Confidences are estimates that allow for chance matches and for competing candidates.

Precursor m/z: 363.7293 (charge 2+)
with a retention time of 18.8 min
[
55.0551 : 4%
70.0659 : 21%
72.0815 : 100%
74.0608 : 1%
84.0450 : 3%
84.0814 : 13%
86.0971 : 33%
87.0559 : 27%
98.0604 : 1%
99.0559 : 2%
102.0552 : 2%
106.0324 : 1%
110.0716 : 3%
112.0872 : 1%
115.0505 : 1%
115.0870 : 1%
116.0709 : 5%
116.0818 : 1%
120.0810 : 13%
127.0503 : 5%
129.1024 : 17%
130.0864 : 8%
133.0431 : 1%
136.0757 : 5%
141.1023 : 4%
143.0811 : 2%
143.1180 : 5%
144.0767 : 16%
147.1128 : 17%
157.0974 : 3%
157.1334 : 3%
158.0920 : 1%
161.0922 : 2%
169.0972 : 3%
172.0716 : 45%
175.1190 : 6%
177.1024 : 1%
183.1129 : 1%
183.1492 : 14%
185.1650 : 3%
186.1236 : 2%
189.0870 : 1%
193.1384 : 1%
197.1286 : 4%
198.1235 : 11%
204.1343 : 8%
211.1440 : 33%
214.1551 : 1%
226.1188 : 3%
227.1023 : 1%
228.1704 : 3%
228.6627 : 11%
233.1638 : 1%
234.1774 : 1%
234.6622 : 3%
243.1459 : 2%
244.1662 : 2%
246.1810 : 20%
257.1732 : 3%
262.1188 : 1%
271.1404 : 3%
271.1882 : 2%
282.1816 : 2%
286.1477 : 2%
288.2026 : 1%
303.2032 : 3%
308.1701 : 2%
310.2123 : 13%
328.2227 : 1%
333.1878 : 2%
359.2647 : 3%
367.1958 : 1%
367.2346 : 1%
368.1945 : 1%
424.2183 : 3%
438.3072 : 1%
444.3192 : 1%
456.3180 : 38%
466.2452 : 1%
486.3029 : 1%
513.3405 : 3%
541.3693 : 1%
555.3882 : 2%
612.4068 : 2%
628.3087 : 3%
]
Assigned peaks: y1 +K at 147.1128; y2 +V at 246.1810; y3 +L at 359.2647; y4 +P at 456.3180; y4^2 at 228.6627; y5 +V at 555.3882; y6 +G at 612.4068; b1 +(cam)-G at 115.0505; b2 +G at 172.0716; b3 +V at 271.1404; b4 +P at 368.1945; y1-18 at 129.1024; y1-17 at 130.0864; y2-18 at 228.1704; y4-18 at 438.3072; a1 at 87.0559; a2 at 144.0767; a3 at 243.1459; int GV at 157.0974; int PL-28 at 183.1492; int VP at 197.1286; int PL at 211.1440; int VPL at 310.2123; int GVPL at 367.2346; immonium P at 70.0659; immonium V at 72.0815; immonium K-17 at 84.0814; immonium L/I at 86.0971
Possible peptides:
* (cam)-GGVPLVK (probable)
Formula: C33H59N9O9

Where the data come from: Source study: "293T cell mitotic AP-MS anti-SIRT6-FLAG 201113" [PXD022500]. The sample was prepared from Homo sapiens. Paclitaxel-arrested 293T cells lysed, anti-FLAG immunoprecipitation, SDS-PAGE, in-gel tryptic digestion; nano-LC C18 120 min gradient, Q Exactive HF-X DDA, ion trap CID MS/MS; Sequest HT/Proteome Discoverer and SAINT scoring. The sample: strain: HEK293T; material: cells; treatment: paclitaxel (mitotic arrest); time: mitosis; medium: DMEM with 10% fetal bovine serum; extract: anti-FLAG immunoprecipitation, in-gel digest. Digestion protease: trypsin. Fragmentation was carried out by HCD.